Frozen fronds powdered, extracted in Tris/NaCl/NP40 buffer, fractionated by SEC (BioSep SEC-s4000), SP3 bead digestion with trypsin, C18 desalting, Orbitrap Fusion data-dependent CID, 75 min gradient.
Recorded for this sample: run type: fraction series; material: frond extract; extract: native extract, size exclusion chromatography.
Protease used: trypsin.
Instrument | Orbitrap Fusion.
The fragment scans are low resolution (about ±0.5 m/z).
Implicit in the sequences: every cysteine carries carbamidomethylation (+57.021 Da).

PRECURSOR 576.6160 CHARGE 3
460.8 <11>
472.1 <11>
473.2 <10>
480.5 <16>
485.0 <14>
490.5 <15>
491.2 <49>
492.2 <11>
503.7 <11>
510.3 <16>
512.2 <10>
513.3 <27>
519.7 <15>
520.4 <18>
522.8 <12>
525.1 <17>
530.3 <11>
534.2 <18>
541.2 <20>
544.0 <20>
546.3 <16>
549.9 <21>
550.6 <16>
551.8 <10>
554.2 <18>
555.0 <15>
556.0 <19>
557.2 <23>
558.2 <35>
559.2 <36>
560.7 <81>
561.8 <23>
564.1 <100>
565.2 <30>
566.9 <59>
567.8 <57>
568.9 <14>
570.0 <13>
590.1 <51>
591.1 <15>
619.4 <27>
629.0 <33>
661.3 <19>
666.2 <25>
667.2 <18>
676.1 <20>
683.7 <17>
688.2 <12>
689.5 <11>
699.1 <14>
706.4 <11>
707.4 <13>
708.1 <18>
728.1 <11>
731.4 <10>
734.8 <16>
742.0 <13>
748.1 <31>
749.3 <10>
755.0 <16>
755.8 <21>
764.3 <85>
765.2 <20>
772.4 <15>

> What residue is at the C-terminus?
K, lysine.

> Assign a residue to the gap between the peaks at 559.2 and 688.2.
The two peaks differ by 129.0; this matches glutamate (E), residue mass 129.0.

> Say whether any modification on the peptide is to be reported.
No.

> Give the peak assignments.
y14²⁺ at 764.3 | b11-H2O²⁺ at 560.7 | y5 at 590.1 | y4 at 491.2 | b6 at 559.2 | y11²⁺ at 629.0 | y7 or b14²⁺ at 748.1 | y6 at 661.3 | y5 13C at 591.1 | b7 at 688.2 | y4 13C at 492.2 | b5 at 472.1

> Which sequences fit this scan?
SLLSASEYESAVEQSK (99%)

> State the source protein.
Glycine cleavage system H protein (KP509_01G108100, A0A8T2VPK7), residues 140 to 155.